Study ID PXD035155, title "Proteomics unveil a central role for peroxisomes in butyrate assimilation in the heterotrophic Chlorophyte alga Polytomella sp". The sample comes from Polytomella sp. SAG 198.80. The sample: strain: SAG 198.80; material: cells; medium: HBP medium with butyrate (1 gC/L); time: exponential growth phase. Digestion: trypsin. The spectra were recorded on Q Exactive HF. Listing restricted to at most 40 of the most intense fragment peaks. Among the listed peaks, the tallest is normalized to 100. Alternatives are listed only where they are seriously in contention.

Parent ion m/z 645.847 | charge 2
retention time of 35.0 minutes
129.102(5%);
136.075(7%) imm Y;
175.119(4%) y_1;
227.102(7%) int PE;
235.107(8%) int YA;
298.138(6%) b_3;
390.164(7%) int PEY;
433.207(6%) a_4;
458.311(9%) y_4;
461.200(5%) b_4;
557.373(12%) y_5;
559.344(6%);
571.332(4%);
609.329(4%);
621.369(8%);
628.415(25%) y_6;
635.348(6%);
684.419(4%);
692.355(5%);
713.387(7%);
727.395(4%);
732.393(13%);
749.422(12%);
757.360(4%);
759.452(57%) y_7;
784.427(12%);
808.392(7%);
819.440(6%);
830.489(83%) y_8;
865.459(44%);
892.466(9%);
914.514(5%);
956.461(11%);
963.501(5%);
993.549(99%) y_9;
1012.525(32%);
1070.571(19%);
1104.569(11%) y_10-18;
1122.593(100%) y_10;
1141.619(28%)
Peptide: APEYAMAVAVIR [near certain]
Mods: none; Chemical formula: C58H95N15O16S; Calculated mass: 1289.6802 Da; Intensity explained: 63%; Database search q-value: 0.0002; Precursor neutral mass: 1289.679 Da; Order taken from the database: A1-P2, A9-I11